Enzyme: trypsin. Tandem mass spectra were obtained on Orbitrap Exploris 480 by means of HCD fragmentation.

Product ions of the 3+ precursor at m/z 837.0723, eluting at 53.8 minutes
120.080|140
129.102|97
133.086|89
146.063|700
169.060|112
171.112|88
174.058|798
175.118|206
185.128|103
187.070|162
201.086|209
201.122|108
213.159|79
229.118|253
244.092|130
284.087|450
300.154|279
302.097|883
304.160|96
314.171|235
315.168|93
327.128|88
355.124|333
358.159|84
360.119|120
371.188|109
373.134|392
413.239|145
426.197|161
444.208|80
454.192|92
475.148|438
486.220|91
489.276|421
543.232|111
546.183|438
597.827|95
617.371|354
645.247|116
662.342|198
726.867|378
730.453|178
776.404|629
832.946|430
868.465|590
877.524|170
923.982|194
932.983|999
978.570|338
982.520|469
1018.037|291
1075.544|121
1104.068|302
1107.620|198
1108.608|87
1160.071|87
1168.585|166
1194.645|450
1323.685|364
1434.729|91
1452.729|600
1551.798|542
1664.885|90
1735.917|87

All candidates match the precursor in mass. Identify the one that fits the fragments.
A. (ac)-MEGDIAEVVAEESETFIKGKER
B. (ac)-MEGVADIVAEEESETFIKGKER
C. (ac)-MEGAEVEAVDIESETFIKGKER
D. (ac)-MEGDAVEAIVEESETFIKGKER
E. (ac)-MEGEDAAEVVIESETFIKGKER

Option: D; peptide: (ac)-MEGDAVEAIVEESETFIKGKER. Per candidate, the matched b and y ions number 21 for A, 21 for B, 19 for C, 31 for D and 17 for E.

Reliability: confident, 99%
Peak identities:
* 932.983 = y16²⁺
* 302.097 = internal-EGD
* 174.058 = b1
* 146.063 = a1
* 776.404 = y13²⁺
* 1452.729 = y12
* 868.465 = y15²⁺
* 1551.798 = y13
* 982.520 = y17²⁺
* 1194.645 = y10
* 284.087 = internal-EGD-H2O
* 546.183 = b5
* 475.148 = b4
* 832.946 = y14²⁺
* 489.276 = y4
* 373.134 = internal-EGDA
* 726.867 = y12²⁺
* 1323.685 = y11
* 617.371 = y5
* 978.570 = y8
* 1104.068 = y20²⁺
* 1018.037 = y18²⁺
* 300.154 = internal-AVE
* 229.118 = internal-VE
* 314.171 = internal-EAI
* 201.086 = internal-EA
* 175.118 = y1
* 662.342 = y11²⁺
* 1107.620 = y9
* 923.982 = y16-H2O²⁺
* 730.453 = y6
* 877.524 = y7
* 1168.585 = y21²⁺
* 187.070 = internal-EG
* 413.239 = internal-VEAI
* 120.080 = immonium F
* 244.092 = internal-GDA
* 1075.544 = y19²⁺
* 360.119 = b3
* 645.247 = b6
* 169.060 = internal-EG-H2O
* 201.122 = internal-VE-CO
* 185.128 = internal-AI
* 304.160 = y2
* 597.827 = y10²⁺
* 1434.729 = y12-H2O
* 1664.885 = y14
* 171.112 = internal-AV
* 1735.917 = y15
* 1160.071 = y21-NH3²⁺
* 358.159 = internal-VEE
* 213.159 = internal-IV